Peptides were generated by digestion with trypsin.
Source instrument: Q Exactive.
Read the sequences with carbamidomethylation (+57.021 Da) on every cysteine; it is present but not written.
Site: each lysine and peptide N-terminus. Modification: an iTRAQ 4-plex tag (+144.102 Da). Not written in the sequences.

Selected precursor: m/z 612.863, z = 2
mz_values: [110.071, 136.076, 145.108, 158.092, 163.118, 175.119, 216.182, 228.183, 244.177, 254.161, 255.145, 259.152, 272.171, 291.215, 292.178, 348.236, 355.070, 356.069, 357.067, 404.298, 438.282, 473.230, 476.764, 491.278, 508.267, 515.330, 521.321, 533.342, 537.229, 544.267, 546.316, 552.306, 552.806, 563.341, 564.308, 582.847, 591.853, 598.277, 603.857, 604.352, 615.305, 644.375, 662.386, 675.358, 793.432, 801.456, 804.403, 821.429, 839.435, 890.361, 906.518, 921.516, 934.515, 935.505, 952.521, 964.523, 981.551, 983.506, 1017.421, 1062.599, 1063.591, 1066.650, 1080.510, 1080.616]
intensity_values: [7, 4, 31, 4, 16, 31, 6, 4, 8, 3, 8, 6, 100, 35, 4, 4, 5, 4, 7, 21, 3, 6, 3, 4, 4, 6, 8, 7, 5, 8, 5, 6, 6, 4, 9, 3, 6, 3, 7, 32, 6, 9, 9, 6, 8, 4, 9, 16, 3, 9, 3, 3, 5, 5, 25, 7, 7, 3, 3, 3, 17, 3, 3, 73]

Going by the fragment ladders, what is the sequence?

Precursor neutral mass is 1223.711 Da (m/z 612.863, charge state 2+).

From the C-terminus, the y series, with water plus one proton (19.018) as its origin:
y1 291.215: +272.197 = K(+144.10)
y2 404.298: +113.083 = L/I
y3 533.342: +129.044 = E
y4 662.386: +129.044 = E
y6 981.551: +319.165 = a gap consistent with R + Y
Last y -> MH+ (whole peptide): 243.17 = V with the terminal +144.10

b ions in order from the N-terminus, measured from a proton (1.007):
b1 244.177: +243.170 = V with the terminal +144.10
b3 563.341: +319.164 = a gap consistent with R + Y
b5 821.429: +258.088 = tentatively E + E
b6 934.515: +113.086 = L/I
The whole peptide (MH+ - H2O) lies 272.19 above the last b ion, matching K(+144.10)

Together the steps give V<319.164>EELK, with each open stretch written as its mass. I and L are not distinguished.

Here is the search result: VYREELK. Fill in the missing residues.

YR weighs 319.164, for the gap of 319.164.
Its calculated mass is 1223.712 Da, and the precursor gives 1223.711.

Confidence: 99%
Assigned peaks: 136.08 is immonium Y, 145.11 is cleaved tag, 216.18 is a1, 244.18 is b1, 291.22 is y1, 404.30 is y2, 491.28 is y6^2, 515.33 is y3-H2O, 533.34 is y3, 546.32 is b3-NH3, 563.34 is b3, 603.86 is p-H2O^2, 604.35 is p-NH3^2, 644.38 is y4-H2O, 662.39 is y4, 675.36 is b4-NH3, 793.43 is a5, 801.46 is y5-NH3, 804.40 is b5-NH3, 821.43 is b5, 906.52 is a6, 934.52 is b6, 964.52 is y6-NH3, 981.55 is y6